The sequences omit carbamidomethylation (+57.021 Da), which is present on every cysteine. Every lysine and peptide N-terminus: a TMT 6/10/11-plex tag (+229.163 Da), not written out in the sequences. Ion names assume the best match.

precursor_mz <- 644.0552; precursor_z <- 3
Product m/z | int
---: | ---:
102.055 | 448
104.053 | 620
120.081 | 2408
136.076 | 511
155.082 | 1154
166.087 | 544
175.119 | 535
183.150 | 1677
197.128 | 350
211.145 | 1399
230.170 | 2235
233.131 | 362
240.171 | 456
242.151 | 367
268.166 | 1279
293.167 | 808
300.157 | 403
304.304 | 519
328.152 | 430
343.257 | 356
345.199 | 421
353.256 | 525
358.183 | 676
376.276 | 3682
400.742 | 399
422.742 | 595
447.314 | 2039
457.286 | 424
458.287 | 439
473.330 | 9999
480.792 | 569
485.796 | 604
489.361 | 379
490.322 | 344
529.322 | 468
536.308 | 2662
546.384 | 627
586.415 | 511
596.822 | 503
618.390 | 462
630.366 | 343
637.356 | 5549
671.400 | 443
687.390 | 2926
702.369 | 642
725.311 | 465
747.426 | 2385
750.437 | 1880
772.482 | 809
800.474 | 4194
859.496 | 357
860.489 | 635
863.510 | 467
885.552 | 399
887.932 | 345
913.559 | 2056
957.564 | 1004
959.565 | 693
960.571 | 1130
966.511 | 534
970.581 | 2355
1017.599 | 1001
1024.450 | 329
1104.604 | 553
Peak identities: internal GP (155.082), internal PL-CO (183.150), internal PL (211.145), tag ion (230.170), internal IGP (268.166), b1 (345.199), y1 (376.276), b2 (458.287), y6²⁺ (480.792), b3 (529.322), y2 (536.308), b4 (630.366), y3 (637.356), b5 (687.390), y4 (750.437), a6 (772.482), b6 (800.474), b7 (913.559), y6 (960.571), b8 (970.581), y7 (1017.599)
Likeliest peptide: DIATGLIGPLITCK
Reliability: 99%
Calculated monoisotopic mass: 1929.1375 Da; Share of listed intensity explained: 51%; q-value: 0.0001

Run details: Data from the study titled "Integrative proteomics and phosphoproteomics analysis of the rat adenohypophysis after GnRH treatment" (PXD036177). The sample was sourced from Rattus norvegicus. The sample: material: adenohypophysis; multiplexed conditions: negative control and GnRH (gonadorelin) treated. Digest: trypsin. Precursors were fragmented using HCD; instrument: Q Exactive HF.